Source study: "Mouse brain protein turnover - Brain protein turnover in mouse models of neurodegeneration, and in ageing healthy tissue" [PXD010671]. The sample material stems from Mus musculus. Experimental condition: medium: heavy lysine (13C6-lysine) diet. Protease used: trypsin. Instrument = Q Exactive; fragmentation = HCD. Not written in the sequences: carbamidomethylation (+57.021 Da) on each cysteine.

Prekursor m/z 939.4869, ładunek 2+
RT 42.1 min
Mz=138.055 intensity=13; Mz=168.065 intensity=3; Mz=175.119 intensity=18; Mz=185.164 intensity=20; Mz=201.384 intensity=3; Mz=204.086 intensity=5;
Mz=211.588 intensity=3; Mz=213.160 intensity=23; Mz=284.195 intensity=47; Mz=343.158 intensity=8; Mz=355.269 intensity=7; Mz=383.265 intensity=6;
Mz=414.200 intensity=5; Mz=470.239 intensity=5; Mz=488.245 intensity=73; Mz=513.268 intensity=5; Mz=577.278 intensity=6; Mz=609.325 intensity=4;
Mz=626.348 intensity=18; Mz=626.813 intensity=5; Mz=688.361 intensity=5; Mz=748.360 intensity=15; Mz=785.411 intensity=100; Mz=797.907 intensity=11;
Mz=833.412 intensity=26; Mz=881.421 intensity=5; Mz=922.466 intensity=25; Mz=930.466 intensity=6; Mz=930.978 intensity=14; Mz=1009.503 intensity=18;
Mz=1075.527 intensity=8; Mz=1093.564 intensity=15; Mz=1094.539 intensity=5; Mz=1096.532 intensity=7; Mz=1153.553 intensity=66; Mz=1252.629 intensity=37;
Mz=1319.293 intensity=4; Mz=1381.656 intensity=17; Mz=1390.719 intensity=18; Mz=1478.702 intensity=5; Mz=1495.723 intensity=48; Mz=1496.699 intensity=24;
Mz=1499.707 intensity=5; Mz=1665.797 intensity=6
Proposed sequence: VIAVNEVGSSHPSLPSER - 99%
Modified residues: none
Elemental formula: C80H132N24O28
Theoretical neutral mass: 1876.9643 Da
Explained intensity: 89%
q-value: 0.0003
Neutral mass: 1876.959 Da
Residues the ladder does not order: V1-I2, S13-L14, P15-E17
Ion assignments: 785.411 is y7, 488.245 is y4, 1153.553 is y11, 1495.723 is y14, 284.195 is b3, 1252.629 is y12, 833.412 is y16++, 922.466 is y8, 213.160 is b2, 185.164 is a2, 175.119 is y1, 1009.503 is y9, 1390.719 is b14, 626.348 is b6, 1381.656 is y13, 1093.564 is b11, 748.360 is y14++, 930.978 is p-NH3++, 797.907 is y15++, 343.158 is internal VNE, 355.269 is a4, 1096.532 is y10, 577.278 is y11++, 930.466 is p-H2O++, 1665.797 is y16, 383.265 is b4, 626.813 is y12++, 688.361 is y6, 1478.702 is y14-NH3, 470.239 is y4-H2O, 609.325 is b6-NH3